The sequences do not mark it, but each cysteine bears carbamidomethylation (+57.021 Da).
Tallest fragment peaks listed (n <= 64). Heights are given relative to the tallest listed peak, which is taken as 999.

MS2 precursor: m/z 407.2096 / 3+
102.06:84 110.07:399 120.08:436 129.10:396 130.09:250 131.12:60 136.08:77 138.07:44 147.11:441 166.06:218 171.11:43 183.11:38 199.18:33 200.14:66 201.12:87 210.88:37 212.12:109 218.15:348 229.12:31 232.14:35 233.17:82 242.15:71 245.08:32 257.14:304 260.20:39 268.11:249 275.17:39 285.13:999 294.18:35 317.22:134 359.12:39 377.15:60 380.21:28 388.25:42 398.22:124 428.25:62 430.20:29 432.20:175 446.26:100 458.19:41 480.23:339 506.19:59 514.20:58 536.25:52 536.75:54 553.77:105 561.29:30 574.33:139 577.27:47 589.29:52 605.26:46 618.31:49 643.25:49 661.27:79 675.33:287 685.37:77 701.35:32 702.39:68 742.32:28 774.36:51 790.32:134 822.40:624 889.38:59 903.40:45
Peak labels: y1 +K (147.11) | y2 +A (218.15) | y3 +V (317.22) | y4 +E (446.26) | y5 +D (561.29) | y6 +G (618.31) | y7 +G (675.33) | y8 +F (822.40) | y9++ +H (480.23) | y10++ +F (553.77) | b3 +IFH (398.22) | b7 (774.36) | b8 +E (903.40) | y1-H2O (129.10) | y1-NH3 (130.09) | y2-H2O (200.14) | y2-NH3 (201.12) | y4-H2O (428.25) | b3-H2O (380.21) | a2 (233.17) | int. VA (171.11) | int. EV (229.12) | int. DE (245.08) | int. FH-CO (257.14) | int. FH (285.13) | int. GGDE (359.12) | int. FGGD (377.15) | int. FHF (432.20) | Imm-E (102.06) | Imm-H (110.07) | Imm-F (120.08)
Peptide candidates: {"IFHFGGDEVAK": "99%"}
Modified residues: none | Calculated monoisotopic mass: 1218.6033 Da | Mass error: +3.0 ppm | Matched intensity: 74% | Cleavages seen: 10 of 10 | Protein: beta-N-acetylhexosaminidase (LOC116300351, A0A6P8IF06) | Residues whose order the peaks leave open: none

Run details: In terms of species, the sample is from Actinia fragacea. Recorded for this sample: extract: SDT buffer protein extract, trypsin digest. enzyme=trypsin. Instrument used: Q Exactive HF. Fragmentation used: HCD.